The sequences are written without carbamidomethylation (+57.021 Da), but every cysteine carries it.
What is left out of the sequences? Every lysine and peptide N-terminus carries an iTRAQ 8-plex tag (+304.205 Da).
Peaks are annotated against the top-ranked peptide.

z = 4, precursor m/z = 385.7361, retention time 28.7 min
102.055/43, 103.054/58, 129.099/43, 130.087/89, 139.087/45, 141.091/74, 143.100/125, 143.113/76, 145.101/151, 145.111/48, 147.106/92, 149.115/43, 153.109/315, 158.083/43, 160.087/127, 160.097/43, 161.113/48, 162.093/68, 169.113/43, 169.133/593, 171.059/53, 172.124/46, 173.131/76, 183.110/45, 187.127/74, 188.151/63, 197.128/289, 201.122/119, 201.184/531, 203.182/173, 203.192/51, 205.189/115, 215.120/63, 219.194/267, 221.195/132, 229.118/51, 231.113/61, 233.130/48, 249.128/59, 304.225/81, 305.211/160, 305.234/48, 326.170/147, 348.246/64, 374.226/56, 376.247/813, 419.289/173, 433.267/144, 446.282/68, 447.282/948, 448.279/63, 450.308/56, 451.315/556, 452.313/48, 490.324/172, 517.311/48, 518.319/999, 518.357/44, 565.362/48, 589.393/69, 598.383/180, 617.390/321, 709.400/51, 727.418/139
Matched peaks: {"imm. E": 102.055, "VP-CO internal": 169.133, "VP internal": 197.128, "VE-CO internal": 201.122, "VE internal": 229.118, "intact tag": 305.211, "PVE internal": 326.170, "b1": 376.247, "a2": 419.289, "b2": 447.282, "y1": 451.315, "a3": 490.324, "b3": 518.319, "a4": 589.393, "y2": 598.383, "b4": 617.390, "y3": 727.418}
Possible identities:
1. AAAVPVEFK 99%
Modifications: only the fixed ones; Chemical formula: C58[13C]14H118N16[15N]2O18; Theoretical neutral mass: 1538.9282 Da; Matched intensity: 58%; Bond coverage: 7 of 8; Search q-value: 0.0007; Protein match: Isocitrate dehydrogenase [NAD] subunit, mitochondrial (Idh3b, Q91VA7); Species: Mus musculus; Order not fixed by the main ion series: P5-V6

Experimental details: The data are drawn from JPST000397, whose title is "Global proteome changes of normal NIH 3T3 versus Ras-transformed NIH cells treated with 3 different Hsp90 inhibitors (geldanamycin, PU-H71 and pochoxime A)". The origin of the sample is Mus musculus. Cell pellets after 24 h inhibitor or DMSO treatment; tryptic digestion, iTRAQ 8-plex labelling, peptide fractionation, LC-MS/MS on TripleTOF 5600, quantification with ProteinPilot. Experimental condition: material: cultured fibroblast cells; time: 24 h treatment; medium: DMEM with 10% fetal bovine serum; mixed in run: normal NIH-3T3 and Ras-transformed NIH-3T3 cells treated with vehicle (DMSO), geldanamycin, PU-H71 or pochoxime A. enzyme=trypsin. The data come from TripleTOF 5600.